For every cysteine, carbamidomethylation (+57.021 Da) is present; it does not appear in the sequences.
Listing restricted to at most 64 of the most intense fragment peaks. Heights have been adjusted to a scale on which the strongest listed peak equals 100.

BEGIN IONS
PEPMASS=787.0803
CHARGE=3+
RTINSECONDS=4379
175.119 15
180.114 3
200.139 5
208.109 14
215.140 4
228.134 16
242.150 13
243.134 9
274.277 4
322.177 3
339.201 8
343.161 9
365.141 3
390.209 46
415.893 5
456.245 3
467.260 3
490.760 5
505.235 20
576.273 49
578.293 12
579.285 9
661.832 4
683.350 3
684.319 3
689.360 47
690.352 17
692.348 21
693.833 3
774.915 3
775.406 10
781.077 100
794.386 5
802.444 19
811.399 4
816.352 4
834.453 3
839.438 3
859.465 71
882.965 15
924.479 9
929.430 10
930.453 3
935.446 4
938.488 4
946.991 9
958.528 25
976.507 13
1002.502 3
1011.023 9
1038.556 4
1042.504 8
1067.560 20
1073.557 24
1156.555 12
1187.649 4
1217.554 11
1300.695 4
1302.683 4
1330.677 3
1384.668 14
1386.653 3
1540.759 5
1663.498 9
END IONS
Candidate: QPLQQSELINLDVGLIADSQR with a sodium ion in place of a proton (+21.982 Da); the site is not settled
ID confidence: 0.90
From protein: Fat-body protein 1 (Fbp1, Q04691); Location: 53-73
Peak labels: 781.077 (precursor-18^3) | 859.465 (y8) | 576.273 (y5) | 689.360 (y6) | 390.209 (y3) | 958.528 (y9) | 1067.560 (y19^2) | 505.235 (y4) | 802.444 (y7) | 228.134 (int(IN)) | 175.119 (y1) | 882.965 (y16^2) | 1384.668 (b12-17) | 208.109 (b2-18) | 242.150 (int(LQ)) | 578.293 (b5-17) | 243.134 (int(EL)) | 924.479 (b8) | 1011.023 (y18^2) | 946.991 (y17^2) | 339.201 (b3) | 200.139 (int(IN-28)) | 1540.759 (b14-17) | 215.140 (int(EL-28)) | 661.832 (y12^2) | 938.488 (y17-17^2) | 811.399 (b7) | 365.141 (int(NLD[Cation:Na])) | 467.260 (b4) | 774.915 (y14^2) | 839.438 (y15^2) | 1002.502 (y18-17^2) | 322.177 (b3-17)

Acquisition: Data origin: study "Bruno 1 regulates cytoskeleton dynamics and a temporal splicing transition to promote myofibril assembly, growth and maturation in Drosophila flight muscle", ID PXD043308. Sampled organism(s): Drosophila melanogaster. Sample conditions: material: flight muscle. Cleavage enzyme: trypsin. Precursors were fragmented using HCD; instrument: Q Exactive HF.